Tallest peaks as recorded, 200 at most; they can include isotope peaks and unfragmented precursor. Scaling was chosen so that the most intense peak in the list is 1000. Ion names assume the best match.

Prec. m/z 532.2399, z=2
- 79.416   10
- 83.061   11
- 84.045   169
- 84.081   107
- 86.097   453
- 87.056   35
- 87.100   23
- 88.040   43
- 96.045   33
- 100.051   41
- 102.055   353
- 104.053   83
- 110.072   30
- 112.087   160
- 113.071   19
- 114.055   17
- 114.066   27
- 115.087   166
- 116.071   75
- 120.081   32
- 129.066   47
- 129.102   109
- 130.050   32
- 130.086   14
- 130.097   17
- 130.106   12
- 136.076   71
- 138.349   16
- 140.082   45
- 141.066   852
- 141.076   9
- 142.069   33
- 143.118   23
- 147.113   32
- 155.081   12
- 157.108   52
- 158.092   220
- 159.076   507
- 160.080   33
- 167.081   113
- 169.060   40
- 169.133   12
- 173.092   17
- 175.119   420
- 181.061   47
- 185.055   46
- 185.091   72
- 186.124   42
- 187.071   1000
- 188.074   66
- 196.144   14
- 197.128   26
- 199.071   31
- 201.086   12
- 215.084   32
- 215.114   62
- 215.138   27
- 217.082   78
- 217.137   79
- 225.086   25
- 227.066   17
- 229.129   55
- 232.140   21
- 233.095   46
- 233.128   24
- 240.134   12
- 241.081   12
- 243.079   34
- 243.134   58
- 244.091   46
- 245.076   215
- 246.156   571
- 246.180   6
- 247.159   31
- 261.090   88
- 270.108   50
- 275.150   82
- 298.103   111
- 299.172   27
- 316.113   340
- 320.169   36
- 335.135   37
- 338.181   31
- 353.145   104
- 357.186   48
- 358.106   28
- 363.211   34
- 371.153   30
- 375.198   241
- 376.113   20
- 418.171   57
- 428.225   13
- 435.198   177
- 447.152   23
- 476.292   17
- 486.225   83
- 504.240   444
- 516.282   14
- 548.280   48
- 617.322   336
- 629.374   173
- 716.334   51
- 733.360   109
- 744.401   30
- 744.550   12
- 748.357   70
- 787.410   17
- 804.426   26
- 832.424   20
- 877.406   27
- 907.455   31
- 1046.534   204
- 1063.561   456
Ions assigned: 175.119 y1 +R | 246.156 y2 +A | 375.198 y3 +E | 504.240 y4 +E | 617.322 y5 +I | 877.406 y7 +EM | 187.071 b2 +AD | 316.113 b3 +E | 447.152 b4 +M | 157.108 y1-H2O | 158.092 y1-NH3 | 229.129 y2-NH3 | 357.186 y3-H2O | 486.225 y4-H2O | 169.060 b2-H2O | 298.103 b3-H2O | 159.076 a2 | 173.092 int. EA-CO | 201.086 int. EA | 215.138 int. IE-CO | 217.082 int. DE-CO | 227.066 int. DE-H2O | 233.095 int. EM-CO | 243.079 int. EM-H2O | 243.134 int. IE | 245.076 int. DE | 261.090 int. EM | 84.045 immonium E-H2O | 86.097 immonium L/I | 88.040 immonium D | 102.055 immonium E | 104.053 immonium M | 112.087 immonium R-NH3 | 87.100 immonium L/I+i | 160.080 a2+i | 188.074 b2+i | 247.159 y2+i
Candidate: ADEMIEEAR, confident, 99%
Modified residues: none
Elemental formula: C42H70N12O18S
Precursor mass error: +0.1 ppm
Bond coverage: 7 of 8
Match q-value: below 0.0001
Source protein: YmdB-like family protein (BG04_1034, A0A0B6AEQ0)
Protein positions: 131-139
Protein's organism: Priestia megaterium
Precursor neutral mass: 1062.465 Da
Probably co-isolated: RYDLANVGR, charge 2, m/z 532.29; its peaks: 232.140 y2 | 320.169 b2 | 435.198 b3 | 548.280 b4 | 629.374 y6 | 733.360 b6 | 744.401 y7 | 832.424 b7 | 907.455 y8

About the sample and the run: organism=Priestia megaterium NBRC 15308 = ATCC 14581. The sample: strain: NBRC 15308 (ATCC 14581). Enzymatic digestion was performed using trypsin. MS instrument: Q Exactive.